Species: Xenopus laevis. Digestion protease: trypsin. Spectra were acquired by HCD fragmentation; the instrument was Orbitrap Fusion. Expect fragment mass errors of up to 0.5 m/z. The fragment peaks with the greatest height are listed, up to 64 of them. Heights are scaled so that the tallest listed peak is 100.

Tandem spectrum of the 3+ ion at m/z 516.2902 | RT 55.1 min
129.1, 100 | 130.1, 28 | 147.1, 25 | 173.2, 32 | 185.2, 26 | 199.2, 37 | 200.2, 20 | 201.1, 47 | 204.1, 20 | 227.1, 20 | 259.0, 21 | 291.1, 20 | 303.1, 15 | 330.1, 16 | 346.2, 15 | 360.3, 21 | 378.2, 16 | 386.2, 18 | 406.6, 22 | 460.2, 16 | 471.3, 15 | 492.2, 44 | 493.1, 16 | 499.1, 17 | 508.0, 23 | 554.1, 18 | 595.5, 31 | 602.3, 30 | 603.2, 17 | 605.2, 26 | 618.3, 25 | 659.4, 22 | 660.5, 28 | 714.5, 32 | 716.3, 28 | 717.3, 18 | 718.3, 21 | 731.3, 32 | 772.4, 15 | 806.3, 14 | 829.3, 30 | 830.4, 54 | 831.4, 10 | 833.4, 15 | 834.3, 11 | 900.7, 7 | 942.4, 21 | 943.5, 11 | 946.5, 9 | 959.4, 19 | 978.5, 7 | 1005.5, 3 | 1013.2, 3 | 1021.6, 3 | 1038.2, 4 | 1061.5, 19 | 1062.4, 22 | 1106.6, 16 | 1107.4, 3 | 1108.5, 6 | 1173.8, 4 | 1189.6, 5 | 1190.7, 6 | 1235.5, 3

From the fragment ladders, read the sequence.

Precursor m/z 516.2902, charge 3+, neutral mass 1545.849 Da.

Take water plus a proton (19.018) as the start and read the y series from the C-terminus:
y1 147.1: +128.1 = K/Q
y2 204.1: +57.0 = G
y3 291.1: +87.0 = S
y4 378.2: +87.1 = S
y5 492.2: +114.0 = N
y6 605.2: +113.0 = L/I
y7 718.3: +113.1 = L/I
y8 833.4: +115.1 = D
y9 946.5: +113.1 = L/I
y10 1061.5: +115.0 = D
y11 1189.6: +128.1 = K/Q
What remains between the final y ion and the whole peptide (MH+)? 357.3 = an unresolved gap

Stepping through the b ions from the N-terminus, beginning from a proton (1.007):
b2 227.1: +226.1 = a gap that may be E + P, or L/I + L/I (this step gives no order)
b(n) 714.5: +487.4 = an unresolved gap
b(n) 829.3: +114.8 = D
b(n) 942.4: +113.1 = L/I

Given the precursor mass, the b ion at 227.1 and the y ion at 1189.6 break bonds that are 131.2 apart: M

The steps fix (226.1 Da)M(K/Q)DLDLLNSSG(K/Q), where a mass stands for residues that they leave open. I and L are not distinguished.

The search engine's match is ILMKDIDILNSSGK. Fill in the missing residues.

The gap of 226.1 is IL, calculated 226.168.
The whole peptide comes to 1545.844 Da, against 1545.849 measured.

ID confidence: confident
What each peak is:
129.1 y(1)-H2O
492.2 y(5)
199.2 a(2)
714.5 b(6)
595.5 y(11)(2+)
829.3 b(7)
605.2 y(6)
147.1 y(1)
942.4 b(8)
718.3 y(7)
204.1 y(2)
227.1 b(2)
291.1 y(3)
1061.5 y(10)
330.1 a(3)
493.1 y(5) iso1
378.2 y(4)
303.1 y(6)(2+)
833.4 y(8)
943.5 b(8) iso1
946.5 y(9)
1189.6 y(11)